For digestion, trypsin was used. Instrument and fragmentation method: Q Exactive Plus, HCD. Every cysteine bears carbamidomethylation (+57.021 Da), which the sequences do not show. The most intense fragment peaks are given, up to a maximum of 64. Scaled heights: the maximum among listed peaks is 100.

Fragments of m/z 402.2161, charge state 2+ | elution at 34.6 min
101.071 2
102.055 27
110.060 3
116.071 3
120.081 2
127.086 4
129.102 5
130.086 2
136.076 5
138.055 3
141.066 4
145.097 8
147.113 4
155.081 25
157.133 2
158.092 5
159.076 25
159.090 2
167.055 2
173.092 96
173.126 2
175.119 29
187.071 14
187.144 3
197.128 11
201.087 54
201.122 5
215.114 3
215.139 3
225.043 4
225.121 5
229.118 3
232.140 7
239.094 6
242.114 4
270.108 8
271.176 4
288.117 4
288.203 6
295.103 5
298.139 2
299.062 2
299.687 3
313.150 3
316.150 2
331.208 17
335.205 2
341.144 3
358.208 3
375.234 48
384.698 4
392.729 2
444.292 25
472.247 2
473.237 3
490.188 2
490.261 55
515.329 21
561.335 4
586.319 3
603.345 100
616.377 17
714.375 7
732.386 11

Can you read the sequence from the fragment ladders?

Precursor (2+) at m/z 402.2161: neutral mass 802.418 Da.

y ions read from the C-terminal end; the starting point is water plus a proton (19.018):
y1 175.119: +156.101 = R
y2 288.203: +113.084 = L/I
y3 375.234: +87.031 = S
y4 490.261: +115.027 = D
y5 603.345: +113.084 = L/I
y6 732.386: +129.041 = E
Gap from the last y ion to MH+: 71.04 = A

Matched to AELDSLR, 802.418 Da calc. Caveat: nothing in these steps tells L from I.

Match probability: 0.99
Interpreted peaks: 603.345 = y5; 173.092 = a2; 490.261 = y4; 201.087 = b2; 375.234 = y3; 175.119 = y1; 102.055 = Imm-E; 732.386 = y6; 714.375 = y6-H2O; 288.203 = y2; 201.122 = int SL; 158.092 = y1-NH3; 271.176 = y2-NH3; 586.319 = y5-NH3; 229.118 = int LD; 473.237 = y4-NH3; 358.208 = y3-NH3; 472.247 = y4-H2O; 298.139 = int LDS-H2O; 316.150 = int LDS